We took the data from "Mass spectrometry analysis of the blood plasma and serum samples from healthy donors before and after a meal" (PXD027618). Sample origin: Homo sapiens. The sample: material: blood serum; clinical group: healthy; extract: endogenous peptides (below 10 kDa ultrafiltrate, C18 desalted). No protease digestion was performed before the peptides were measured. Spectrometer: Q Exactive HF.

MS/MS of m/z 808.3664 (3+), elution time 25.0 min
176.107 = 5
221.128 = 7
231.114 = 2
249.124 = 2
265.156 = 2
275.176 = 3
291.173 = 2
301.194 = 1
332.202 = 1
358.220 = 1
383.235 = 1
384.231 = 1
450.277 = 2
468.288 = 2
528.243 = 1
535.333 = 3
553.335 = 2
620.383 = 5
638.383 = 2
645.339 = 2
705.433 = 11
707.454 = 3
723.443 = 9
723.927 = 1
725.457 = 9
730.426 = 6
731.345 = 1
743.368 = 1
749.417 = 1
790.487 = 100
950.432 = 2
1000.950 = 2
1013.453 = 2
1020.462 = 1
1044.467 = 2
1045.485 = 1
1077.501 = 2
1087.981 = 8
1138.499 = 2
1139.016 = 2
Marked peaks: a2 (221.128); b2-H2O (231.114); b2 (249.124); y4 (528.243); y6 (743.368); y16++ (950.432); y17++ (1000.950); b9 (1044.467); y19++ (1087.981); y20++ (1138.499)
Proposed sequence: FTSSTSYNRGDSTFESKSYKM [90%]
Modified residues: none
Molecular formula: C104H155N27O38S
Monoisotopic mass: 2422.0747 Da
Precursor error: +1.1 ppm
Explained intensity: 14%
Backbone bonds with an ion: 7 of 20
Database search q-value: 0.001
Organism: Homo sapiens
Residues whose order the peaks leave open: S6-R9, G10-E15, S16-K17, S18-M21